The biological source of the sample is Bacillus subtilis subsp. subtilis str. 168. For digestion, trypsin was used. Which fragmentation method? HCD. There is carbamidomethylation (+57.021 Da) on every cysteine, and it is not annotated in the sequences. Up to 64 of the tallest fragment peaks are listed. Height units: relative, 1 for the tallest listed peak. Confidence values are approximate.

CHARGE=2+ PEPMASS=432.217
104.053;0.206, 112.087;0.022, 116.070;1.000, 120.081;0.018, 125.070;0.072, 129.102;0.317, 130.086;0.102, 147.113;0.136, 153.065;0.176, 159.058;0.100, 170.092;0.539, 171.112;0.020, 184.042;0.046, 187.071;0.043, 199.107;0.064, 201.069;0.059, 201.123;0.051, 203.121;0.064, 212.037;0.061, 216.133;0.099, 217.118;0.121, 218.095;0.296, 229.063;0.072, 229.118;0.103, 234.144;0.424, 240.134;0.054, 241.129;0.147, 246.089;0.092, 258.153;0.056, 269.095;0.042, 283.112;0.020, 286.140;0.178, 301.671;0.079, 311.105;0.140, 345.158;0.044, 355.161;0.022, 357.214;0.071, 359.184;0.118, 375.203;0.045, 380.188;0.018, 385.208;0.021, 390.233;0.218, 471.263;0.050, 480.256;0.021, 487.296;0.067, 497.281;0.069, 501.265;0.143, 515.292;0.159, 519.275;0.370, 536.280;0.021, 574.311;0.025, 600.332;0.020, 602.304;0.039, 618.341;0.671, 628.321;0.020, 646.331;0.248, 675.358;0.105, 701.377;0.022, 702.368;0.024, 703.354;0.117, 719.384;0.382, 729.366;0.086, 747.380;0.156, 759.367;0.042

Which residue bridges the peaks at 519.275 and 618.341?
Observed difference: 99.066. Matching residue: valine (V). Residue mass: 99.068.

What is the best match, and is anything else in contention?
NMVEGVSK
Estimated confidence: 99%

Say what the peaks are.
147.113 y1 +K, 234.144 y2 +S, 390.233 y4 +GV, 519.275 y5 +E, 618.341 y6 +V, 246.089 b2 +NM, 345.158 b3 +V, 129.102 y1-18, 130.086 y1-17, 216.133 y2-18, 217.118 y2-17, 501.265 y5-18, 600.332 y6-18, 229.063 b2-17, 218.095 a2, 286.140 internal VEG, 385.208 internal VEGV, 104.053 immonium M